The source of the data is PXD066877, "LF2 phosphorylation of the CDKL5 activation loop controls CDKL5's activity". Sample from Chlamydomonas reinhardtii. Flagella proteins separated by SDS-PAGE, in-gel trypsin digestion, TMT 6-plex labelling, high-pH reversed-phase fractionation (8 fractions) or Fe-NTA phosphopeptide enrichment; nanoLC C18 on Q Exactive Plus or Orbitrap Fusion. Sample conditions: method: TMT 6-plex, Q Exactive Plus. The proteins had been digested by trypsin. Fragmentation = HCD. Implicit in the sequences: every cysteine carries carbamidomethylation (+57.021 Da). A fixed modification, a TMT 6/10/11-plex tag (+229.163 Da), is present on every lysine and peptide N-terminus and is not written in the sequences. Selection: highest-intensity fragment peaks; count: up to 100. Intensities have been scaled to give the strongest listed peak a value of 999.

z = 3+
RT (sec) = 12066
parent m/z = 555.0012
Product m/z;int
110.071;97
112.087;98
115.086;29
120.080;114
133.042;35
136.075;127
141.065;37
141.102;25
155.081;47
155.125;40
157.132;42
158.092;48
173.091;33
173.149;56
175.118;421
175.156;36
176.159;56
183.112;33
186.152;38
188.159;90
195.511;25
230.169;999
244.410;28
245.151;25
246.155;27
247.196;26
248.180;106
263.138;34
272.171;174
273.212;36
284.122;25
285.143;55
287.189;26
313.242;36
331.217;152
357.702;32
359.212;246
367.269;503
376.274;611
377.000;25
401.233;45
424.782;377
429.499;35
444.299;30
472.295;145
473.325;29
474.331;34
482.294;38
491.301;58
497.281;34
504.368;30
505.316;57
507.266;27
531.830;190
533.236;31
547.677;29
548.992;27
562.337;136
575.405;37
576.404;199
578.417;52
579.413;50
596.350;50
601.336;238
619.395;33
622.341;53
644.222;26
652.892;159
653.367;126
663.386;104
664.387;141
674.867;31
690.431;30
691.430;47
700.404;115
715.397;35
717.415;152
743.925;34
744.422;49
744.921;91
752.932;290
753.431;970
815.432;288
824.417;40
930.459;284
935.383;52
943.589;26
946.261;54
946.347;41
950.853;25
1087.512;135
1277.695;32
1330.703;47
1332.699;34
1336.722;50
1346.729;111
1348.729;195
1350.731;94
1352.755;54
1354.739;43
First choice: EIEVDDKK
Confidence in the match: confident, 99%
Modifications: only the fixed ones | Precursor mass error: +0.6 ppm | Matched intensity: 41% | Backbone bonds with an ion: 7 of 7 | Organism: Chlamydomonas reinhardtii | Order not fixed by the main ion series: none
Ion assignments:
* 230.169 = cleaved tag
* 331.217 = a1
* 359.212 = b1
* 367.269 = y2^2
* 376.274 = y1
* 424.782 = y3^2
* 444.299 = a2
* 472.295 = b2
* 482.294 = y4^2
* 531.830 = y5^2
* 548.992 = prec-H2O^3
* 596.350 = y6^2
* 601.336 = b3
* 652.892 = y7^2
* 700.404 = b4
* 815.432 = b5
* 930.459 = b6